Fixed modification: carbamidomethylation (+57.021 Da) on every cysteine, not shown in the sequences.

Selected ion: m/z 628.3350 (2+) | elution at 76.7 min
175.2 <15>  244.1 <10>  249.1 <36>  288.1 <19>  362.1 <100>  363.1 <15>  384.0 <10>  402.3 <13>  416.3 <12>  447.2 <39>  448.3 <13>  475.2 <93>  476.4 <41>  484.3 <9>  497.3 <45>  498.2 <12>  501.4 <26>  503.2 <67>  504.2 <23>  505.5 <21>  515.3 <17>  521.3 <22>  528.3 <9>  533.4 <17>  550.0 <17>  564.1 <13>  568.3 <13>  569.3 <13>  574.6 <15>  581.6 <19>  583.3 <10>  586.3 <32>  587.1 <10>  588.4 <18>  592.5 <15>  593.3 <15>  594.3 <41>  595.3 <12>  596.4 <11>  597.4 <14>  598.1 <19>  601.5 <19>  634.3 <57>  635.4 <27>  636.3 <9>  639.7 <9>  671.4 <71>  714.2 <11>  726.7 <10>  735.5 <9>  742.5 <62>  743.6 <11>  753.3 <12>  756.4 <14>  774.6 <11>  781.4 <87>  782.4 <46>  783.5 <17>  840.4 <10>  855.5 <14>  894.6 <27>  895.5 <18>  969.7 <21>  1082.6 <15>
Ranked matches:
#1 [Gln->pyro-Glu]-QHLLFMSQIR (near certain)
Mods: cyclisation to pyroglutamate on the N-terminus | Elemental formula: C57H90N16O14S | Monoisotopic mass: 1254.6543 Da | Intensity explained: 45% | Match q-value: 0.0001
Peak annotations: 175.2 -> y1 | 288.1 -> y2 | 416.3 -> y3 | 503.2 -> y4 | 634.3 -> y5 | 781.4 -> y6 | 894.6 -> y7 | 249.1 -> b2 | 362.1 -> b3 | 475.2 -> b4 | 753.3 -> b6 | 840.4 -> b7 | 447.2 -> a4 | 363.1 -> b3 iso1 | 504.2 -> y4 iso1 | 635.4 -> y5 iso1 | 782.4 -> y6 iso1 | 895.5 -> y7 iso1

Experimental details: Sampled organism(s): Homo sapiens. Sample conditions: strain: 38HK (HPV38 E6/E7-transformed keratinocytes); material: nuclear protein extract; extract: tandem affinity purification (IgG then calmodulin). The protein sample was treated with trypsin for digestion. These are CID spectra acquired on LTQ Orbitrap Elite. Low-resolution MS/MS; allow 0.5 m/z on fragment masses.